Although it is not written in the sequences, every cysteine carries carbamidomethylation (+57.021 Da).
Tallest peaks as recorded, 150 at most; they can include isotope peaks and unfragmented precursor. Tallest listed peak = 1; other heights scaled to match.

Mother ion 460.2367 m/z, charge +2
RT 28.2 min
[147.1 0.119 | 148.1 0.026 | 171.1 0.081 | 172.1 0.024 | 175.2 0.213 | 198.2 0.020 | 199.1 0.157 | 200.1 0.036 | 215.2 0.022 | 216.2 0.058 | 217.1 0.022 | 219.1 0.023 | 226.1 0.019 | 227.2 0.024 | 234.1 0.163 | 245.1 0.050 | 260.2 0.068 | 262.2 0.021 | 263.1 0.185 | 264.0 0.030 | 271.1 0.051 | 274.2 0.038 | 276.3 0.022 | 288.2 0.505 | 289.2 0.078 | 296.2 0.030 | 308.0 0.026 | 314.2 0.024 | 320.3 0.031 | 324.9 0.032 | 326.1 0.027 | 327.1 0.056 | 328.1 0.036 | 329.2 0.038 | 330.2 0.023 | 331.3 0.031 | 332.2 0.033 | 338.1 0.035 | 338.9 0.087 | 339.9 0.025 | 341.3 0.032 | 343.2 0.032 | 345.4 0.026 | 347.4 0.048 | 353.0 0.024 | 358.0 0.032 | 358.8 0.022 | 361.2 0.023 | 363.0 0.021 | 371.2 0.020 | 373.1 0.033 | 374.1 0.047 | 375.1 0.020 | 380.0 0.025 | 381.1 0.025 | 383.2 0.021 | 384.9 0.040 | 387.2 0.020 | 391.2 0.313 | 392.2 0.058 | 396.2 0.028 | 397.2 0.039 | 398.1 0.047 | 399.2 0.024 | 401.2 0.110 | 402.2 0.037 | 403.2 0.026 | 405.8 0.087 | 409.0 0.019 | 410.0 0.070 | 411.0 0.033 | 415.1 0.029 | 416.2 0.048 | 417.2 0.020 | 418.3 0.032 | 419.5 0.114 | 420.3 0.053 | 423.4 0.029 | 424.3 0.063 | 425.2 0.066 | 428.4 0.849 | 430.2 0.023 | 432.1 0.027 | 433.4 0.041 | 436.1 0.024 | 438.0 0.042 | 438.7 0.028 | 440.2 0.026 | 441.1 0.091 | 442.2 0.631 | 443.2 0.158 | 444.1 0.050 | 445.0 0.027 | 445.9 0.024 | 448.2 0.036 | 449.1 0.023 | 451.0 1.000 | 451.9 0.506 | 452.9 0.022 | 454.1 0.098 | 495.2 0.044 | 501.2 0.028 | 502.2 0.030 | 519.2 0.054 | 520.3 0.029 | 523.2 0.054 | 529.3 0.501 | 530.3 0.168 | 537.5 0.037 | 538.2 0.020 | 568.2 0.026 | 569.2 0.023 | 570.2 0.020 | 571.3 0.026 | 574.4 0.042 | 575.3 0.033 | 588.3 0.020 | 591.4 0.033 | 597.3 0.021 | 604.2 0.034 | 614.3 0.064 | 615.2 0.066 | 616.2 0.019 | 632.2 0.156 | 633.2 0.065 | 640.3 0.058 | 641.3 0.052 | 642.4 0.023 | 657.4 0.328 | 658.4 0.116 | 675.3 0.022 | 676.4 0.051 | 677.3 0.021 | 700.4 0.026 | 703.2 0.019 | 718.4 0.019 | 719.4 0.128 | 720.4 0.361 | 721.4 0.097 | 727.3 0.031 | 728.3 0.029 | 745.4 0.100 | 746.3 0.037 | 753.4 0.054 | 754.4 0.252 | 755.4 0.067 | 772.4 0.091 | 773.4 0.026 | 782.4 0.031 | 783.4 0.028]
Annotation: 175.2 -> y1, 245.1 -> b2-H2O, 263.1 -> b2, 288.2 -> y2, 373.1 -> b3-H2O, 374.1 -> b3-NH3, 391.2 -> b3, 392.2 -> b3 isotope, 401.2 -> y3, 402.2 -> y3 isotope, 451.0 -> precursor-H2O++, 501.2 -> b5-H2O, 502.2 -> b5-NH3, 519.2 -> b5, 529.3 -> y5, 530.3 -> y5 isotope, 614.3 -> b6-H2O, 615.2 -> b6-NH3, 616.2 -> b6-NH3 isotope, 632.2 -> b6, 633.2 -> b6 isotope, 657.4 -> y6, 658.4 -> y6 isotope, 745.4 -> b7, 746.3 -> b7 isotope, 772.4 -> y7, 773.4 -> y7 isotope
Leading candidate: M(ox)DQAGIIR [99%]
PTMs: oxidation on M1 | Theoretical neutral mass: 918.4593 Da | Error: -0.5 ppm | Bonds covered: 6 of 7 | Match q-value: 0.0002 | Species: Escherichia coli

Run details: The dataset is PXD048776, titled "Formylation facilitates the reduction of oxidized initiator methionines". The analysed material came from Escherichia coli. The sample: method: C18 nanoLC, Orbitrap Fusion Lumos, positive mode, DDA CID. The enzyme used for digestion was trypsin. Fragmentation mode: CID. Fragment m/z values are accurate only to about 0.5.